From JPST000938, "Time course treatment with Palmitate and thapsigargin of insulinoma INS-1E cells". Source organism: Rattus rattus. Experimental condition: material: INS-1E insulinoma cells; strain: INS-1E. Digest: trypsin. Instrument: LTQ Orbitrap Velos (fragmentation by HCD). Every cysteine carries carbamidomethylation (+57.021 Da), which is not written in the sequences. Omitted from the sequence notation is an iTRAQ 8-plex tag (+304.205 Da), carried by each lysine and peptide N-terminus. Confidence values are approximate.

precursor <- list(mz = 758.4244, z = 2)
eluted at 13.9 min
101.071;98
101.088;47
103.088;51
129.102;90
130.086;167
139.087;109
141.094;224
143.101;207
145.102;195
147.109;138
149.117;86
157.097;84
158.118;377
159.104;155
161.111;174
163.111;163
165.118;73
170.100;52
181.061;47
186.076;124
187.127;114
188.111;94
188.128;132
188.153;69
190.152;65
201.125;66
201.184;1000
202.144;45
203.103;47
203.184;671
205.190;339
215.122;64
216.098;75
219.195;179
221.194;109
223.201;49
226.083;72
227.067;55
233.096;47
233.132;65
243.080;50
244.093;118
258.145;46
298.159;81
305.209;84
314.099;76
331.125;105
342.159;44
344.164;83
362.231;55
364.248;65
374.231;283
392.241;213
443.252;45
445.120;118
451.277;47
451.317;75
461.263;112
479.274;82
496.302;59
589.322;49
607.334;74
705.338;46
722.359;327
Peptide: SSQDITEK (90%)
Molecular formula: C50[13C]14H110N16[15N]2O23
Calculated mass: 1514.8402 Da
Mass error: -3.9 ppm
Share of listed intensity explained: 15%
Backbone bonds with an ion: 5 of 7
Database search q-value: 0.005
Neutral mass: 1514.834 Da
Identified fragments: immonium Q at 101.071 | whole tag at 305.209 | a1 at 364.248 | b1 at 392.241 | a2 at 451.277 | y1 at 451.317 | b2-H2O at 461.263 | b2 at 479.274 | b3-H2O at 589.322 | b3 at 607.334 | b4-NH3 at 705.338 | b4 at 722.359